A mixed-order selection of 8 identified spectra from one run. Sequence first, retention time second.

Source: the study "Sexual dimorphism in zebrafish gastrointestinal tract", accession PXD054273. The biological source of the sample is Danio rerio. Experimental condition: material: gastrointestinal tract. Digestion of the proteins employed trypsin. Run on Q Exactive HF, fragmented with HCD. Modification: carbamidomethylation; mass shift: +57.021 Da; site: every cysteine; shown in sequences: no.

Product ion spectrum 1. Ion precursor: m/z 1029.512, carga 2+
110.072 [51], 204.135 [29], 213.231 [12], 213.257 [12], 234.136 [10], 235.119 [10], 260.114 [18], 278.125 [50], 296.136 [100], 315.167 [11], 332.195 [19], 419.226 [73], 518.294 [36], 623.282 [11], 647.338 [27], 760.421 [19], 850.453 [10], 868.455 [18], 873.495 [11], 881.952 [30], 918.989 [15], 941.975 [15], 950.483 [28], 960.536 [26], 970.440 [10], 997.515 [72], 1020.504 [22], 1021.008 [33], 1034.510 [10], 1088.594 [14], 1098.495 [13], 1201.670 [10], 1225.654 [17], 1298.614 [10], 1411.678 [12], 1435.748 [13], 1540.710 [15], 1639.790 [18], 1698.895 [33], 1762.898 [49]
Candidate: ASHPTESM[+15.9949]LQSLLEVSQGK (99%)
Marked peaks:
110.072 [51] imm. H, 204.135 [29] y2, 213.231 [12] ?, 213.257 [12] ?, 234.136 [10] ?, 235.119 [10] int. HP, 260.114 [18] ?, 278.125 [50] b3-18, 296.136 [100] b3, 315.167 [11] y3-17, 332.195 [19] y3, 419.226 [73] y4, 518.294 [36] y5, 623.282 [11] b6, 647.338 [27] y6, 760.421 [19] y7, 850.453 [10] ?, 868.455 [18] ?, 873.495 [11] y8, 881.952 [30] y16^2, 918.989 [15] ?, 941.975 [15] y17-17^2, 950.483 [28] y17^2, 960.536 [26] y9, 970.440 [10] b9, 997.515 [72] precursor-64^2, 1020.504 [22] precursor-18^2, 1021.008 [33] precursor-17^2, 1034.510 [10] ?, 1088.594 [14] y10, 1098.495 [13] b10, 1201.670 [10] y11, 1225.654 [17] ?, 1298.614 [10] b12, 1411.678 [12] b13, 1435.748 [13] y13, 1540.710 [15] b14, 1639.790 [18] b15, 1698.895 [33] y16-64, 1762.898 [49] y16
Retention time: 61.3 min

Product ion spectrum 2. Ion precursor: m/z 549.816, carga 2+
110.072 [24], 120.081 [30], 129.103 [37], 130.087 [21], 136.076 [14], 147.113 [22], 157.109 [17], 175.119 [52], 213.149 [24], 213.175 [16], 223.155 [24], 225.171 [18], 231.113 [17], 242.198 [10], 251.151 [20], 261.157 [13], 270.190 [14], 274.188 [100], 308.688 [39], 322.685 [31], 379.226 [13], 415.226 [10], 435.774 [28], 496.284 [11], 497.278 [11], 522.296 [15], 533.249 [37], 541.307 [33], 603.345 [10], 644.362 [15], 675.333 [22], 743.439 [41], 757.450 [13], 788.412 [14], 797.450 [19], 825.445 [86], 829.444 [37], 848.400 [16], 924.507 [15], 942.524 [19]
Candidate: RIPELSEVR (98%)
Marked peaks:
110.072 [24] ?, 120.081 [30] ?, 129.103 [37] ?, 130.087 [21] ?, 136.076 [14] ?, 147.113 [22] ?, 157.109 [17] y1-18, 175.119 [52] y1, 213.149 [24] ?, 213.175 [16] ?, 223.155 [24] ?, 225.171 [18] ?, 231.113 [17] ?, 242.198 [10] a2, 251.151 [20] ?, 261.157 [13] ?, 270.190 [14] b2, 274.188 [100] y2, 308.688 [39] ?, 322.685 [31] ?, 379.226 [13] ?, 415.226 [10] y7^2, 435.774 [28] ?, 496.284 [11] b4, 497.278 [11] ?, 522.296 [15] ?, 533.249 [37] ?, 541.307 [33] precursor-17^2, 603.345 [10] y5, 644.362 [15] ?, 675.333 [22] ?, 743.439 [41] ?, 757.450 [13] ?, 788.412 [14] ?, 797.450 [19] a7, 825.445 [86] b7, 829.444 [37] y7, 848.400 [16] ?, 924.507 [15] b8, 942.524 [19] y8
Retention time: 25.1 min

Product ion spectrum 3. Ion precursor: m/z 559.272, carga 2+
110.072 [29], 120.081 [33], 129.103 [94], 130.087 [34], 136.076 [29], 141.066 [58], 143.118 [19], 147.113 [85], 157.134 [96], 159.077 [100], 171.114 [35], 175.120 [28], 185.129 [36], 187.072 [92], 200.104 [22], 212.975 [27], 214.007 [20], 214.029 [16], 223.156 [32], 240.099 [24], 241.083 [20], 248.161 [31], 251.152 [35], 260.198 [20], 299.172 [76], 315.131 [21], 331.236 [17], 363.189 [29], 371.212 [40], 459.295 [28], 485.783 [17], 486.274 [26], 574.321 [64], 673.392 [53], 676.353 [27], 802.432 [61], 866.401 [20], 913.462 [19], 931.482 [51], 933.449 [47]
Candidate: GEEEVDQAIK (99%)
Marked peaks:
110.072 [29] ?, 120.081 [33] ?, 129.103 [94] y1-18, 130.087 [34] y1-17, 136.076 [29] ?, 141.066 [58] ?, 143.118 [19] ?, 147.113 [85] y1, 157.134 [96] ?, 159.077 [100] a2, 171.114 [35] ?, 175.120 [28] ?, 185.129 [36] ?, 187.072 [92] b2, 200.104 [22] ?, 212.975 [27] ?, 214.007 [20] ?, 214.029 [16] ?, 223.156 [32] ?, 240.099 [24] ?, 241.083 [20] ?, 248.161 [31] ?, 251.152 [35] ?, 260.198 [20] y2, 299.172 [76] ?, 315.131 [21] int. DQA, 331.236 [17] y3, 363.189 [29] ?, 371.212 [40] ?, 459.295 [28] y4, 485.783 [17] ?, 486.274 [26] ?, 574.321 [64] y5, 673.392 [53] y6, 676.353 [27] ?, 802.432 [61] y7, 866.401 [20] ?, 913.462 [19] y8-18, 931.482 [51] y8, 933.449 [47] ?
Retention time: 14.6 min

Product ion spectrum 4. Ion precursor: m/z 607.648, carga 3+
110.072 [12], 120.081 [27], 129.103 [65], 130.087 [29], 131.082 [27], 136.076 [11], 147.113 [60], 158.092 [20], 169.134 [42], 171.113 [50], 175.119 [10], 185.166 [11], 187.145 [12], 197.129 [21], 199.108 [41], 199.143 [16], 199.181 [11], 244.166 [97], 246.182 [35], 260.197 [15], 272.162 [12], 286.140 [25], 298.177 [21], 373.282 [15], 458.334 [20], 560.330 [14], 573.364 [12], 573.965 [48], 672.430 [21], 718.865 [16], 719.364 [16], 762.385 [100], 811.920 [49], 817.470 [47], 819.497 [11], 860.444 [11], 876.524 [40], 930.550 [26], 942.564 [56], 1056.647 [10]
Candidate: TPVSSDDDKGFVDLVVK (99%)
Marked peaks:
110.072 [12] ?, 120.081 [27] imm. F, 129.103 [65] y1-18, 130.087 [29] y1-17, 131.082 [27] ?, 136.076 [11] ?, 147.113 [60] y1, 158.092 [20] ?, 169.134 [42] int. PV-28, 171.113 [50] a2, 175.119 [10] ?, 185.166 [11] ?, 187.145 [12] ?, 197.129 [21] int. PV, 199.108 [41] b2, 199.143 [16] int. VV, 199.181 [11] ?, 244.166 [97] ?, 246.182 [35] y2, 260.197 [15] ?, 272.162 [12] ?, 286.140 [25] ?, 298.177 [21] b3, 373.282 [15] ?, 458.334 [20] y4, 560.330 [14] y10^2, 573.364 [12] y5, 573.965 [48] y16^3, 672.430 [21] y6, 718.865 [16] y13^2, 719.364 [16] y13^2 isotope, 762.385 [100] y14^2, 811.920 [49] y15^2, 817.470 [47] ?, 819.497 [11] y7, 860.444 [11] y16^2, 876.524 [40] y8, 930.550 [26] ?, 942.564 [56] ?, 1056.647 [10] ?
Retention time: 56.6 min

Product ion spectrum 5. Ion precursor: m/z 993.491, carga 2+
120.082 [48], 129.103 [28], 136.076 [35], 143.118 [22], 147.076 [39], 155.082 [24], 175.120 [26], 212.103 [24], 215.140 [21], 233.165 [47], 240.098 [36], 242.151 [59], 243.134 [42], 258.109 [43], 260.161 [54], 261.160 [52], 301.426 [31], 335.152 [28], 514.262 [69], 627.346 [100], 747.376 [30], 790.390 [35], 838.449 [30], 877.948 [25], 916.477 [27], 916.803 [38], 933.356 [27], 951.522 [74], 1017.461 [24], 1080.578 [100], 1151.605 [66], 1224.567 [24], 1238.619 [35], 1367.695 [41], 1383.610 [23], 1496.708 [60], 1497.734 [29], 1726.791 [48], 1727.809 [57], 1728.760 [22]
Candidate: IREDLPNLEASEETEQI (99%)
Marked peaks:
120.082 [48] ?, 129.103 [28] ?, 136.076 [35] ?, 143.118 [22] ?, 147.076 [39] ?, 155.082 [24] ?, 175.120 [26] ?, 212.103 [24] int. PN, 215.140 [21] ?, 233.165 [47] ?, 240.098 [36] int. EQ-18, 242.151 [59] y2-18, 243.134 [42] y2-17, 258.109 [43] int. EQ, 260.161 [54] y2, 261.160 [52] ?, 301.426 [31] ?, 335.152 [28] ?, 514.262 [69] b4, 627.346 [100] b5, 747.376 [30] ?, 790.390 [35] b14-18^2, 838.449 [30] b7, 877.948 [25] ?, 916.477 [27] ?, 916.803 [38] ?, 933.356 [27] ?, 951.522 [74] b8, 1017.461 [24] ?, 1080.578 [100] b9, 1151.605 [66] b10, 1224.567 [24] ?, 1238.619 [35] b11, 1367.695 [41] b12, 1383.610 [23] ?, 1496.708 [60] b13, 1497.734 [29] ?, 1726.791 [48] b15, 1727.809 [57] b15 isotope, 1728.760 [22] ?
Retention time: 60.5 min

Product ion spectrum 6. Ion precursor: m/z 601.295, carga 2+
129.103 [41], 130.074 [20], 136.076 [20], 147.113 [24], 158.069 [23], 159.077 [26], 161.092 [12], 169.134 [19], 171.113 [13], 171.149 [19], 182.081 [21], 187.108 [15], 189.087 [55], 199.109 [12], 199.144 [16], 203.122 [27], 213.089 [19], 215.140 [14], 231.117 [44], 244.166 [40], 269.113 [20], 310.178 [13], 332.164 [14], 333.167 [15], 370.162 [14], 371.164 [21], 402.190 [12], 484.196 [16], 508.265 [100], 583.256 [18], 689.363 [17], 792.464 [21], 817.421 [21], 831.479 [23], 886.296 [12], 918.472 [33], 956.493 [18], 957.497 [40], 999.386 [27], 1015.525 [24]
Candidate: DAPTQLEHYK (99%)
Marked peaks:
129.103 [41] y1-18, 130.074 [20] ?, 136.076 [20] imm. Y, 147.113 [24] y1, 158.069 [23] ?, 159.077 [26] a2, 161.092 [12] ?, 169.134 [19] ?, 171.113 [13] ?, 171.149 [19] ?, 182.081 [21] ?, 187.108 [15] ?, 189.087 [55] ?, 199.109 [12] ?, 199.144 [16] ?, 203.122 [27] ?, 213.089 [19] ?, 215.140 [14] ?, 231.117 [44] ?, 244.166 [40] ?, 269.113 [20] ?, 310.178 [13] y2, 332.164 [14] ?, 333.167 [15] ?, 370.162 [14] ?, 371.164 [21] ?, 402.190 [12] ?, 484.196 [16] ?, 508.265 [100] y8^2, 583.256 [18] ?, 689.363 [17] y5, 792.464 [21] ?, 817.421 [21] y6, 831.479 [23] ?, 886.296 [12] ?, 918.472 [33] y7, 956.493 [18] ?, 957.497 [40] ?, 999.386 [27] ?, 1015.525 [24] y8
Retention time: 15.7 min

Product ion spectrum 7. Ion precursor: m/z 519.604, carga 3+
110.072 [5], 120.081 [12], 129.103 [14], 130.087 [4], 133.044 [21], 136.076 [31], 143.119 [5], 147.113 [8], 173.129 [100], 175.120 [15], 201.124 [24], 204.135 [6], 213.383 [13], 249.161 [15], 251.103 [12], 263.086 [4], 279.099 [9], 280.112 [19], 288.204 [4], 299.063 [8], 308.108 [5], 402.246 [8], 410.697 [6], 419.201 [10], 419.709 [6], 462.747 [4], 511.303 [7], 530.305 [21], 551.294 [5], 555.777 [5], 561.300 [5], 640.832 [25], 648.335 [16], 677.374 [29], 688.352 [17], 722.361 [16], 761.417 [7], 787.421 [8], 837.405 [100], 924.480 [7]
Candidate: IYGLGEHVHQTFR (99%)
Marked peaks:
110.072 [5] imm. H, 120.081 [12] imm. F, 129.103 [14] ?, 130.087 [4] ?, 133.044 [21] ?, 136.076 [31] imm. Y, 143.119 [5] ?, 147.113 [8] ?, 173.129 [100] ?, 175.120 [15] y1, 201.124 [24] ?, 204.135 [6] ?, 213.383 [13] ?, 249.161 [15] a2, 251.103 [12] ?, 263.086 [4] ?, 279.099 [9] ?, 280.112 [19] ?, 288.204 [4] ?, 299.063 [8] ?, 308.108 [5] ?, 402.246 [8] ?, 410.697 [6] ?, 419.201 [10] ?, 419.709 [6] ?, 462.747 [4] y7^2, 511.303 [7] ?, 530.305 [21] ?, 551.294 [5] y4, 555.777 [5] y9^2, 561.300 [5] ?, 640.832 [25] y11^2, 648.335 [16] ?, 677.374 [29] ?, 688.352 [17] y5, 722.361 [16] y12^2, 761.417 [7] ?, 787.421 [8] y6, 837.405 [100] ?, 924.480 [7] y7
Retention time: 30.2 min

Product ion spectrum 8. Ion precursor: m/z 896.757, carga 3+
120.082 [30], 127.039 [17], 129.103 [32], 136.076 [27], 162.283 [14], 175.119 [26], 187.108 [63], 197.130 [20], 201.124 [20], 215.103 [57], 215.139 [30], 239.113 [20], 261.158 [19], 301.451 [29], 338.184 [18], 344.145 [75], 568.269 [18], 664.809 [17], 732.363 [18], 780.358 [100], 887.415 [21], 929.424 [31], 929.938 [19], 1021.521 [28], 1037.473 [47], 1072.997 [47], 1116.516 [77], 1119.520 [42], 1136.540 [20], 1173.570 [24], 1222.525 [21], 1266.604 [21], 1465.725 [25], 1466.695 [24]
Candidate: DVELSASETQYSLEDLKPDTQ[+0.9840]YR (98%)
Marked peaks:
120.082 [30] ?, 127.039 [17] ?, 129.103 [32] ?, 136.076 [27] imm. Y, 162.283 [14] ?, 175.119 [26] y1, 187.108 [63] a2, 197.130 [20] ?, 201.124 [20] int. LS, 215.103 [57] b2, 215.139 [30] ?, 239.113 [20] ?, 261.158 [19] ?, 301.451 [29] ?, 338.184 [18] y2, 344.145 [75] b3, 568.269 [18] y4, 664.809 [17] ?, 732.363 [18] ?, 780.358 [100] y6, 887.415 [21] ?, 929.424 [31] ?, 929.938 [19] ?, 1021.521 [28] y8, 1037.473 [47] y17^2, 1072.997 [47] y18^2, 1116.516 [77] y19^2, 1119.520 [42] y9-17, 1136.540 [20] y9, 1173.570 [24] ?, 1222.525 [21] ?, 1266.604 [21] ?, 1465.725 [25] y12, 1466.695 [24] ?
Retention time: 68.3 min